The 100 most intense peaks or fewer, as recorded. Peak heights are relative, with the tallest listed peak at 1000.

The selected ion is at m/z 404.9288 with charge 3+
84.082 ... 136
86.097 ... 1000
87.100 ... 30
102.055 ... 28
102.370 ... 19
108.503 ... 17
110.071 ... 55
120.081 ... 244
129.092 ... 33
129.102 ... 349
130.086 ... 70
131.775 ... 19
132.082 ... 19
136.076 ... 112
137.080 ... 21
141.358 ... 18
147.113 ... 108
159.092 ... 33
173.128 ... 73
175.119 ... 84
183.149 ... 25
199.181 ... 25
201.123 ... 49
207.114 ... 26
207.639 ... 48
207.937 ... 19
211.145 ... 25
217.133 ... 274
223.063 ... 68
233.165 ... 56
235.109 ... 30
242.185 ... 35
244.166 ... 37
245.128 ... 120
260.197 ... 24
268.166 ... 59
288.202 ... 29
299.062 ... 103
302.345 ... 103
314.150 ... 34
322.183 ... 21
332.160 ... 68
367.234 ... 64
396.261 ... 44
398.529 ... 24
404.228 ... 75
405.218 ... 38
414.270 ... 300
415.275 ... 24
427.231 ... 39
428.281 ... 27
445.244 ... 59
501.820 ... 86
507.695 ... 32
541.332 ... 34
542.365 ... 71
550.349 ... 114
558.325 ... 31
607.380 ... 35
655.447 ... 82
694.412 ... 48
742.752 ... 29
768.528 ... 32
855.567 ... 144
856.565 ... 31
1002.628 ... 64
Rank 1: IPFSLLKPGLK, 0.99
Mods: none
Chemical formula: C60H101N13O13
Calculated monoisotopic mass: 1211.7642 Da
Intensity explained: 77%
Bonds covered: 9 of 10
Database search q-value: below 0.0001
Protein: Biglycan (QR46_3345, A0A132NRP6)
Residues: 101-111
Species: Giardia duodenalis
Neutral mass: 1211.765 Da
Peak labels:
84.082,imm(K-NH3)
86.097,imm(L/I)
87.100,imm(L/I) isotope
120.081,imm(F)
129.102,y1-H2O+
130.086,y1-NH3+
147.113,y1+
173.128,int SL-CO
183.149,a2+
201.123,int SL
207.114,int FS-CO
207.639,y4++
211.145,b2+
217.133,int PF-CO
235.109,int FS
242.185,y2-H2O+
245.128,int PF
260.197,y2+
268.166,int PGL
314.150,int PFS-H2O
332.160,int PFS
367.234,y10+++
396.261,y4-H2O+
414.270,y4+
415.275,y4+ isotope
427.231,b4-H2O+
428.281,y8++
445.244,b4+
501.820,y9++
541.332,y10-H2O++
542.365,y5+
550.349,y10++
558.325,b5+
655.447,y6+
768.528,y7+
855.567,y8+
856.565,y8+ isotope
1002.628,y9+

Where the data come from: Sampled organism(s): Giardia duodenalis assemblage B. Experimental condition: strain: WBC6; material: trophozoites; genotype: wild type (untransfected); medium: modified TYI-S-33. Protease for the digest: trypsin. Fragmentation by HCD; spectra measured on Q Exactive HF.